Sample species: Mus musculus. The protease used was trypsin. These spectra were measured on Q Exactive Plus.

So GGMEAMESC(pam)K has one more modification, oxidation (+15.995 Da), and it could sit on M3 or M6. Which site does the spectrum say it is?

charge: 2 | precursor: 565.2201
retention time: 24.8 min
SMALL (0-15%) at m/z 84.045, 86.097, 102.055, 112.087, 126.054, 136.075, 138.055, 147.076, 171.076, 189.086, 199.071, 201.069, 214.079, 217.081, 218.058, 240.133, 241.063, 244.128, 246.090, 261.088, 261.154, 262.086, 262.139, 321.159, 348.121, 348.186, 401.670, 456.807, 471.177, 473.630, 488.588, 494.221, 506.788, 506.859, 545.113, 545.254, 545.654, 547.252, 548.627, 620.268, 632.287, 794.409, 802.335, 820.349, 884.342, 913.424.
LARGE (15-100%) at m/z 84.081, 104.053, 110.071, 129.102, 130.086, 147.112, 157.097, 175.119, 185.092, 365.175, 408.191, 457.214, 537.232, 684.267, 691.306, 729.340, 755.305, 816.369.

The evidence from y5 at 684.267, y6 at 755.305 and y7 at 884.342 fits M6 and not M3. It is on M6, making the peptide GGMEAM(ox)ESC(pam)K.

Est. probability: 90%
Peak annotations:
84.045 → imm E-H2O
84.081 → imm K-NH3
102.055 → imm E
104.053 → imm M
129.102 → y1-H2O
130.086 → y1-NH3
147.112 → y1
246.090 → b3
321.159 → y2
348.121 → internal-EAM(ox)
408.191 → y3
537.232 → y4
620.268 → y5-CH4SO
684.267 → y5
691.306 → y6-CH4SO
755.305 → y6
820.349 → y7-CH4SO
884.342 → y7